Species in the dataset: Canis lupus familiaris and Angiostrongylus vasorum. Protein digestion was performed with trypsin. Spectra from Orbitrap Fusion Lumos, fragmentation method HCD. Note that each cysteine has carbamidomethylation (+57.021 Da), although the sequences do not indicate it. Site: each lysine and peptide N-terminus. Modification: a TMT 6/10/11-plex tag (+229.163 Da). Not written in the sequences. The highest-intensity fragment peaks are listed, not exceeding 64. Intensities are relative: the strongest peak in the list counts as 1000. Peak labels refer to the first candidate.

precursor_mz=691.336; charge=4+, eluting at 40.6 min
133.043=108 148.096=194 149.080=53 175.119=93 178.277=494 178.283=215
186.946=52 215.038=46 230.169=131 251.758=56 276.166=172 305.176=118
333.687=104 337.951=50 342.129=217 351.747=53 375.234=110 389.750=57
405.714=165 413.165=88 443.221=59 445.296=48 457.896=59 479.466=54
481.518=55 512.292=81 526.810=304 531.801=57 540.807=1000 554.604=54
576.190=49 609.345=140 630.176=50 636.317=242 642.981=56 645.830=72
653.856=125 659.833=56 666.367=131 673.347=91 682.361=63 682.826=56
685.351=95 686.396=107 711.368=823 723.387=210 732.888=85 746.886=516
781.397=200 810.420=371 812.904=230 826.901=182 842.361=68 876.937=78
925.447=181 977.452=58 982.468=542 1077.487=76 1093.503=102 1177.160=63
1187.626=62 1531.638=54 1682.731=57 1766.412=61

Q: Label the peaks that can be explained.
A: 175.119 is y1+; 276.166 is y2+; 375.234 is y3+; 512.292 is y4+; 609.345 is y5+; 305.176 is y5++; 666.367 is y6+; 333.687 is y6++; 723.387 is y7+; 810.420 is y8+; 405.714 is y8++; 925.447 is y9+; 982.468 is y10+; 636.317 is b4+; 540.807 is b6++; 653.856 is b8++; 711.368 is b9++; 746.886 is b10++; 826.901 is b11++; 1077.487 is b17++; 1093.503 is y11-NH3+; 531.801 is b6-H2O++; 342.129 is int(PED); 413.165 is int(PEDA); 445.296 is int(SK); 133.043 is Imm-C(cam); 230.169 is intact tag

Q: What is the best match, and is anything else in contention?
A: AGYDSKPEDACQGDSGGPHVTR
P(correct): 0.99
Lower-ranked matches: none close

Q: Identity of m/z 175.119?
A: m/z 175.119 corresponds to y1+, i.e. the last residue (R), charge 1+.

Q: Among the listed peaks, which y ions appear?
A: y1, y2, y3, y4, y5, y6, y7, y8, y9 and y10.

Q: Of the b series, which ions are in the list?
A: b4, b6, b8, b9, b10, b11 and b17.